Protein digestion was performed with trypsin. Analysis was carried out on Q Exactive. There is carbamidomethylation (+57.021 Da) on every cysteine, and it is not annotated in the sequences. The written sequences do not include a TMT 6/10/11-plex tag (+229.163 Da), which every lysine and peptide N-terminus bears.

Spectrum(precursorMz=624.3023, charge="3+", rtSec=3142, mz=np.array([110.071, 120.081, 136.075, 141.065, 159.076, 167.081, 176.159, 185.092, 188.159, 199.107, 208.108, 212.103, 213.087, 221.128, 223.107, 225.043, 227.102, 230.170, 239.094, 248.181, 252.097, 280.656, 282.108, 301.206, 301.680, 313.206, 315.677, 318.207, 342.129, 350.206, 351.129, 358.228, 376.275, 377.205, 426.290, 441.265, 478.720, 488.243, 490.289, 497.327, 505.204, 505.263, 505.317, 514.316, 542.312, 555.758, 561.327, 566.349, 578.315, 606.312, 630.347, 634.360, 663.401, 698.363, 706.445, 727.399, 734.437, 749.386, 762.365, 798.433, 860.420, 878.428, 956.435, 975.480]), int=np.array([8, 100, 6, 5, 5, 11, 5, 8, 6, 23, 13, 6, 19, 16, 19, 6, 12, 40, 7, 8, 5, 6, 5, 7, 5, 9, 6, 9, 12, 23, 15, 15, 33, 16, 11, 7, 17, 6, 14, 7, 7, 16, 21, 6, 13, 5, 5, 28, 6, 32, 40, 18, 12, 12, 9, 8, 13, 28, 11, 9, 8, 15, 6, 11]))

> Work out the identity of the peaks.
{"y(1)": 376.275, "y(2)": 505.317, "y(3)": 634.360, "y(4)": 749.386, "y(5)": 878.428, "y(6)": 975.480, "y(6)++": 488.243, "b(1)": 377.205, "b(2)": 490.289, "b(3)": 561.327, "y(5)-H2O": 860.420, "b(2)-CH4SO": 426.290, "b(3)-CH4SO": 497.327, "b(4)-H3PO4": 630.347, "b(5)-H3PO4": 727.399, "b(6)-H3PO4": 798.433, "internal PED": 342.129, "intact tag": 230.170}

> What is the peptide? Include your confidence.
M[+15.9949]LAS[+79.9663]PAPEDEEK
Confidence: 99%
Competing matches: none in contention

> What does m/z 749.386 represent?
What appears at m/z 749.386 is y(4), namely the last 4 residues (DEEK), charge 1+.